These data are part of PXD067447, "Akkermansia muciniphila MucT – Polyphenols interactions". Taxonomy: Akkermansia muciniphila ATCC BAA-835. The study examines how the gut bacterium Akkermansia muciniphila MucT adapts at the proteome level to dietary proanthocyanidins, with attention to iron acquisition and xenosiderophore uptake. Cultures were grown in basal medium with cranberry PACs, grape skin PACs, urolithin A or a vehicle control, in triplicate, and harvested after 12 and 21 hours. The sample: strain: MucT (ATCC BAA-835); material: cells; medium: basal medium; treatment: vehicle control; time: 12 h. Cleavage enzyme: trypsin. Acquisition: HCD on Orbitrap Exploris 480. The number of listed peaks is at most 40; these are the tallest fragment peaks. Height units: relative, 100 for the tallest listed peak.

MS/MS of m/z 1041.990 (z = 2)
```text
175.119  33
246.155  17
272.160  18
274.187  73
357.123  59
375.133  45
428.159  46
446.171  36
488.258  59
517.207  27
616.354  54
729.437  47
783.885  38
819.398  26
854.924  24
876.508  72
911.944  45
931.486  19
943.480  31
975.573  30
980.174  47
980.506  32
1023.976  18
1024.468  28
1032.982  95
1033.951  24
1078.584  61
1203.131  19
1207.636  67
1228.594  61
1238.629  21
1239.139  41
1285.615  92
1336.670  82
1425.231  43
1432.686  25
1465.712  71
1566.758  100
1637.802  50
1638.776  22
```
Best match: EMNAATEEECVFLKNQAR - 99%
Elemental formula: C86H139N25O31S2
Monoisotopic mass: 2081.9510 Da
Observed mass: 2081.965 Da
Residues whose order the peaks leave open: E1-M2, N15-Q16
Matched peaks:
mz,ion
175.119,y1
246.155,y2
488.258,y4
616.354,y5
729.437,y6
876.508,y7
975.573,y8
1078.584,y9
1207.636,y10
1336.670,y11
1465.712,y12
1566.758,y13
783.885,y13²⁺
1637.802,y14
819.398,y14²⁺
854.924,y15²⁺
911.944,y16²⁺
375.133,b3
446.171,b4
517.207,b5
357.123,b3-H2O
428.159,b4-H2O
1032.982,precursor-H2O²⁺
Apparently also in the isolation window: GITYTNFGPGMSMGHSVVAR, charge 2, m/z 1041.50; its peaks: b3 272.160, y9 943.480, y12 1228.594, y13 1285.615, y14 1432.686